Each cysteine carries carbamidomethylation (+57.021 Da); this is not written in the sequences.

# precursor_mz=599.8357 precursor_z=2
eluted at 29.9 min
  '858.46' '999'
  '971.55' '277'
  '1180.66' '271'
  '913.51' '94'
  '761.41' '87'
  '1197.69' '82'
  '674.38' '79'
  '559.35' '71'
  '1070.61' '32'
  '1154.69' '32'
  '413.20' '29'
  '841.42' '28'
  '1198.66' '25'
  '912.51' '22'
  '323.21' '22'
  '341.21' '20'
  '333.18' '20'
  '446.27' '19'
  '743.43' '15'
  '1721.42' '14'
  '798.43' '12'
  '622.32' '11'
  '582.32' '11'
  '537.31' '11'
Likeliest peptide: QVIPSDILSAR
ID confidence: 99%
Other candidates: nothing close
Mods: none | Chemical formula: C52H91N15O17 | Calculated mass: 1197.6717 Da | Precursor error: -12.4 ppm | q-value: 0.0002 | Observed mass: 1197.657 Da | Residues whose order the peaks leave open: S9-R11
Labelled peaks:
y8 858.46
y9 971.55
y7 761.41
y6 674.38
y5 559.35
y10 1070.61
int IPSD 413.20
y8-NH3 841.42
prec 1198.66
b3-H2O 323.21
b3 341.21
y3 333.18
y4 446.27
b6-H2O 622.32

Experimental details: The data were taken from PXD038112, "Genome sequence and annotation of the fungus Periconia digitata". The analysed material came from Periconia digitata. Experimental condition: strain: Y3 (CNCM I-4278); material: mycelium. Proteins were digested with trypsin. For these measurements the instrument was timsTOF Pro.